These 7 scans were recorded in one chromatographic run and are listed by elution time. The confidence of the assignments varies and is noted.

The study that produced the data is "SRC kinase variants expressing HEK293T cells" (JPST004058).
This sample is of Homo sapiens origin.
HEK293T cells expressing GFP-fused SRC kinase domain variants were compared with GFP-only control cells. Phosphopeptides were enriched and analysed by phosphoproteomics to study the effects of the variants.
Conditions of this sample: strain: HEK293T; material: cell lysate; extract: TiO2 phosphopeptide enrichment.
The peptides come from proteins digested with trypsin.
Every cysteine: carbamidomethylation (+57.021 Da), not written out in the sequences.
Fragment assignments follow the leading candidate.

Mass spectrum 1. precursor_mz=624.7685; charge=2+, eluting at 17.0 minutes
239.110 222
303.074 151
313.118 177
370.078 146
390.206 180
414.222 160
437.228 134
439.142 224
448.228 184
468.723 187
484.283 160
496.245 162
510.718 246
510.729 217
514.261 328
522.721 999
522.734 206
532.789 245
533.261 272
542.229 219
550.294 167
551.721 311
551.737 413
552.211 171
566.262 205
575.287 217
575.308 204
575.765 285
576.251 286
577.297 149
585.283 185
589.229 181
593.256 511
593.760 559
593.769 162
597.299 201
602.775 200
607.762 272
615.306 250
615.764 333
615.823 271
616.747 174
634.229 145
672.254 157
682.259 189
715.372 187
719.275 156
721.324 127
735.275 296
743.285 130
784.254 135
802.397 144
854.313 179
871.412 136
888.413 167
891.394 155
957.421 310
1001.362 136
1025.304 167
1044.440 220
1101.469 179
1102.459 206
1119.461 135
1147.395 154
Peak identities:
- 522.721: y8++
- 615.764: precursor-H2O++
- 514.261: y4
- 551.721: b9++
- 957.421: y7
- 735.275: b6
- 615.306: y5
- 1044.440: y8
- 542.229: y9-H2O++
- 597.299: y5-H2O
- 854.313: b7-H2O
- 1101.469: y9
- 496.245: y4-H2O
- 634.229: b5
- 1001.362: b8
Sequences that fit:
1. FGSY[Phospho]VTHETK 99%

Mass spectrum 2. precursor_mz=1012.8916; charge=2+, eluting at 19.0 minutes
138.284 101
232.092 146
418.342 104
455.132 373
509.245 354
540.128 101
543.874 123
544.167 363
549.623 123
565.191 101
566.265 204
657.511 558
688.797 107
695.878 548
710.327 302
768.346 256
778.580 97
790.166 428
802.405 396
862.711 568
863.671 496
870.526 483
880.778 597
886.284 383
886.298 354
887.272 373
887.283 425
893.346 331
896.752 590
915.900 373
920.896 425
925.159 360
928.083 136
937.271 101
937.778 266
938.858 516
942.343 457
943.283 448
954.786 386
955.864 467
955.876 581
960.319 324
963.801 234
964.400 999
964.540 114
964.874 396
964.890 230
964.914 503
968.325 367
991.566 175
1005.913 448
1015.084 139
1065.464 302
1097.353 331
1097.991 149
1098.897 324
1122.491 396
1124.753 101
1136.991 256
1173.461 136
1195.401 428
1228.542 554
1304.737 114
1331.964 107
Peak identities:
- 955.876: y21++
- 943.283: b10-NH3
- 887.283: b9-NH3 iso1
- 1122.491: y14
- 886.284: b9-NH3
- 455.132: b4
- 509.245: y5
- 1097.353: b12-NH3
- 960.319: b10
- 710.327: y8
- 1065.464: y13
- 566.265: y6
Sequences that fit:
1. GGPY[Phospho]GGGNYGPGGSGGSGGYGGR 75%
2. GGPYGGGNY[Phospho]GPGGSGGSGGYGGR 10%

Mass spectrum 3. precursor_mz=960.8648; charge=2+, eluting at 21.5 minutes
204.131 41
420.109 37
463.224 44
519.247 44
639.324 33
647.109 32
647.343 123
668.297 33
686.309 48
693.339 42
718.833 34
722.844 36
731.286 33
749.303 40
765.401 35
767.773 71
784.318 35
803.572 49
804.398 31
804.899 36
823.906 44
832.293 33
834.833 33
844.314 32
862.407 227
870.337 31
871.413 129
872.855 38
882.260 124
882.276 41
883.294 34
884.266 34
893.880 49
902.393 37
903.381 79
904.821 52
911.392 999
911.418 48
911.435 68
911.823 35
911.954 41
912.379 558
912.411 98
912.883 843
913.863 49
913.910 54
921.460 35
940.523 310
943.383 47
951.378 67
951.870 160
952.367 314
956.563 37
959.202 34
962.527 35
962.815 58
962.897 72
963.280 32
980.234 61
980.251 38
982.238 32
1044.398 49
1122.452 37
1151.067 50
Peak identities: no assignments
Sequences that fit: none found

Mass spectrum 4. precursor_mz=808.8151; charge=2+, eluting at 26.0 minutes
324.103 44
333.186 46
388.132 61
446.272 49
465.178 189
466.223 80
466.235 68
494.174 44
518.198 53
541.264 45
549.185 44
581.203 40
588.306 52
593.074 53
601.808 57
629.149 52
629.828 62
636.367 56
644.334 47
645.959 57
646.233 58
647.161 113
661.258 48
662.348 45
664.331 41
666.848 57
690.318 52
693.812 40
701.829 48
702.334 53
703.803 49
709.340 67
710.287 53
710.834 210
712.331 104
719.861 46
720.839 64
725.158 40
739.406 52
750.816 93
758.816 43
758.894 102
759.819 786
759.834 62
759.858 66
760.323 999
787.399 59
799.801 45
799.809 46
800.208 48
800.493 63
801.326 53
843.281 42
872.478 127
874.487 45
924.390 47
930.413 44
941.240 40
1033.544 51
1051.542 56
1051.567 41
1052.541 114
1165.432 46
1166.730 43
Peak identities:
- 760.323: precursor-H3PO4++ iso1
- 759.819: precursor-H3PO4++
- 872.478: y8
- 647.161: b5-H3PO4
- 446.272: y4
- 333.186: y3
- 799.801: precursor-H2O++
- 324.103: b2
- 843.281: b7-H3PO4
- 941.240: b7
Sequences that fit:
1. S[Phospho]RSS[Phospho]S[Phospho]PVTELASR 20%
2. S[Phospho]RS[Phospho]SS[Phospho]PVTELASR 20%
3. SRS[Phospho]S[Phospho]S[Phospho]PVTELASR 10%

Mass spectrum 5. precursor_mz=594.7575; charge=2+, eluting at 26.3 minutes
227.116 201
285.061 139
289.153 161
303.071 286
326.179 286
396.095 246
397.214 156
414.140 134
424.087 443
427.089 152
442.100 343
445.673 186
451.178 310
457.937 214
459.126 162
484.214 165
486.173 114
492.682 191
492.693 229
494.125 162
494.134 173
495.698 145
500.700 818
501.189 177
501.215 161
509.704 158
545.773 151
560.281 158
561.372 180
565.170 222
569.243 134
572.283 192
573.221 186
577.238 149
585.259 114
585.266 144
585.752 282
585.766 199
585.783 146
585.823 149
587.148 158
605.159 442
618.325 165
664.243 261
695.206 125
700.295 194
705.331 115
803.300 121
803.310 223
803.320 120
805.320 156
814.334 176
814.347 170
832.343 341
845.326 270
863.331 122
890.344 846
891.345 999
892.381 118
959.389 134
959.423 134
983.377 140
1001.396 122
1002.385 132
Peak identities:
- 890.344: y7
- 500.700: y8-H2O++
- 326.179: y3
- 585.752: precursor-H2O++
- 845.326: b7-H2O
- 803.310: y6
- 565.170: internal SY[Phospho]YA
- 227.116: y2
- 445.673: y7++
- 501.189: y8-NH3++
- 494.134: internal SY[Phospho]Y
- 459.126: internal QSY[Phospho]
- 509.704: y8++
- 560.281: y5
- 397.214: y4
- 545.773: precursor-H3PO4++
- 863.331: b7
Sequences that fit:
1. GLQSY[Phospho]YAVAH 65%
2. GLQS[Phospho]YYAVAH 35%

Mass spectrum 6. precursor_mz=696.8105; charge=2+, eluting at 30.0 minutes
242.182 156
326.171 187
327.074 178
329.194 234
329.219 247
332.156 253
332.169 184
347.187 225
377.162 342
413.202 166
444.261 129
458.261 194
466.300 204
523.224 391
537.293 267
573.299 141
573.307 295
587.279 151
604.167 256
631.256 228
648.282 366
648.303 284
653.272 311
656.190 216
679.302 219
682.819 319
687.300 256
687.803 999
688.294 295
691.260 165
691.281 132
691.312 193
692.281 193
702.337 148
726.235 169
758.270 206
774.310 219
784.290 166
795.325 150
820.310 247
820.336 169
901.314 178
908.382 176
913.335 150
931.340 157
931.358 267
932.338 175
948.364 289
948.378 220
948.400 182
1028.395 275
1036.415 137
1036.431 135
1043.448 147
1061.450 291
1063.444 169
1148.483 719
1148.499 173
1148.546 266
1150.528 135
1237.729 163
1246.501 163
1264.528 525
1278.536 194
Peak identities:
- 687.803: precursor-H2O++
- 1148.483: y9
- 648.282: y10++
- 573.307: b5
- 688.294: precursor-NH3++
- 1061.450: y8
- 948.364: y7
- 1028.395: b8-H2O
- 332.156: b3
- 820.310: y6
- 347.187: y3
- 1278.536: y10-NH3
- 932.338: y7-NH3 iso1
- 691.260: y5
- 1246.501: b10
- 931.340: y7-NH3
- 702.337: b6
- 1043.448: y8-H2O
Sequences that fit:
1. PFSLQETY[Phospho]EAK 99%

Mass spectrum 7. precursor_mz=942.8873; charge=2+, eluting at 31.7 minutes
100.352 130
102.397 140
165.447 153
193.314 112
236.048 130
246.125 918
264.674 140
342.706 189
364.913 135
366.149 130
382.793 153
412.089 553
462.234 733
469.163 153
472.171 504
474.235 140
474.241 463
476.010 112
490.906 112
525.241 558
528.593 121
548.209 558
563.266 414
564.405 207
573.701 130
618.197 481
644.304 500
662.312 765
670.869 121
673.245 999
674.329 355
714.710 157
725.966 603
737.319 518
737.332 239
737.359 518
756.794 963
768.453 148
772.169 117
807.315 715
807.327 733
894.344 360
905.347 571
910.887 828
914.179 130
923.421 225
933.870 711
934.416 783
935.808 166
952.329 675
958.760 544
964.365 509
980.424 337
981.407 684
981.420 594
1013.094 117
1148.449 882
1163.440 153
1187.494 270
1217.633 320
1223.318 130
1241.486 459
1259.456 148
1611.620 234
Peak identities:
- 756.794: y12++
- 246.125: a2
- 1148.449: b9
- 910.887: precursor-CH4SO++
- 933.870: precursor-H2O++
- 905.347: b7
- 548.209: y4-NH3
- 737.319: y6
- 644.304: b6-H3PO4
- 474.241: b4
- 980.424: y8
- 1611.620: y13
- 923.421: y7
Sequences that fit:
1. CIVTS[Phospho]TYGWTANM[Oxidation]ER 50%
2. CIVTSTY[Phospho]GWTANM[Oxidation]ER 40%